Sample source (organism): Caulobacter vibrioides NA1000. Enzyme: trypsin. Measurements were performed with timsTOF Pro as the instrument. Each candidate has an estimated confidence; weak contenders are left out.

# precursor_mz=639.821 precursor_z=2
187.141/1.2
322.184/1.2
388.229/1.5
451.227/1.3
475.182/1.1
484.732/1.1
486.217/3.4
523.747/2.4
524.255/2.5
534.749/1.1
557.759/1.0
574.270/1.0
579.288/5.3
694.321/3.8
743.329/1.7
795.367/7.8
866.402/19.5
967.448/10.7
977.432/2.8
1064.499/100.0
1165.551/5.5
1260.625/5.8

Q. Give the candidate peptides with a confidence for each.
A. {"LTPTATDQEFR": "99%"}

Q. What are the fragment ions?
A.
1064.499	y9
866.402	y7
967.448	y8
795.367	y6
1165.551	y10
579.288	y4
694.321	y5
486.217	internal PTATD
523.747	y9-H2O(2+)
451.227	y3
322.184	y2
187.141	a2
574.270	y10-H2O(2+)

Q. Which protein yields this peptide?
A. Polar localization protein TipN (tipN, A0A0H3C899), residues 713 to 723.